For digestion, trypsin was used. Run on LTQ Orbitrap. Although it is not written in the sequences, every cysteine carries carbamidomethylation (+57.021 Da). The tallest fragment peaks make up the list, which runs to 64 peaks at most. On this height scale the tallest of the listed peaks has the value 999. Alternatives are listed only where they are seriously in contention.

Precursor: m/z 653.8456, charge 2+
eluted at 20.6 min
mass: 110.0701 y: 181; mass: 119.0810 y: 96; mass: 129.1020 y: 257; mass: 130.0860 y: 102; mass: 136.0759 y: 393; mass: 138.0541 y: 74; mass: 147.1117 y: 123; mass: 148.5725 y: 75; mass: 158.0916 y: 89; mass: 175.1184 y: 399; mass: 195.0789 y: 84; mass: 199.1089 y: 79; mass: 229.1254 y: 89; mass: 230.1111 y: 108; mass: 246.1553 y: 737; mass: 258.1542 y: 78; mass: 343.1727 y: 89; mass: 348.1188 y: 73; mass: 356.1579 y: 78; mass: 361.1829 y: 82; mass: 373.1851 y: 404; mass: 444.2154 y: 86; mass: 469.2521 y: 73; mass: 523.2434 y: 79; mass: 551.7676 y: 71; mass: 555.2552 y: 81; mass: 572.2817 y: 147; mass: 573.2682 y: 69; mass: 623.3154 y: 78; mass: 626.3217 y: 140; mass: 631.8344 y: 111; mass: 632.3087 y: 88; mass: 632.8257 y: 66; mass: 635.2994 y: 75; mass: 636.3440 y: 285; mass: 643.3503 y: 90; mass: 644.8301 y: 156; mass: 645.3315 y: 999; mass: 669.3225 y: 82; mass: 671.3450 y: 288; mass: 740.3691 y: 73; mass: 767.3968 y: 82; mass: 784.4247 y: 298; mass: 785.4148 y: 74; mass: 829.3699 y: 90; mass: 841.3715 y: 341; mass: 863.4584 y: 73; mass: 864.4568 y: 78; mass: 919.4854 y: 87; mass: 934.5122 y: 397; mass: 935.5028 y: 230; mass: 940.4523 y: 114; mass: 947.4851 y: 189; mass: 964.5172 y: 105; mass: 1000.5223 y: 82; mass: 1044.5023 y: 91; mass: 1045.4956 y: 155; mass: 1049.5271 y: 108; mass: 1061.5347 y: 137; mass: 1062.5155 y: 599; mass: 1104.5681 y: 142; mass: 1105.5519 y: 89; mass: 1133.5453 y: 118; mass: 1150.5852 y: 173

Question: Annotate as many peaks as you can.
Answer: 175.1184 y1+, 246.1553 y2+, 636.3440 y5+, 863.4584 y7+, 934.5122 y8+, 1049.5271 y9+, 1150.5852 y10+, 258.1542 b2+, 373.1851 b3+, 444.2154 b4+, 572.2817 b5+, 671.3450 b6+, 784.4247 b7+, 947.4851 b8+, 1061.5347 b9+, 158.0916 y1-NH3+, 229.1254 y2-NH3+, 343.1727 y3-NH3+, 1133.5453 y10-NH3+, 356.1579 b3-NH3+, 555.2552 b5-NH3+, 767.3968 b7-NH3+, 1044.5023 b9-NH3+, 643.3503 a6+, 644.8301 precursor-H2O++, 645.3315 precursor-NH3++, 136.0759 Imm-Y, 864.4568 y7+ M+1

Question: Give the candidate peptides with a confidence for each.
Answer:
1) RTDAQVLYNAR 0.99

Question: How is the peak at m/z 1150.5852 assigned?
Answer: m/z 1150.5852 is due to y10+, that is, the last 10 residues (TDAQVLYNAR), charge 1+.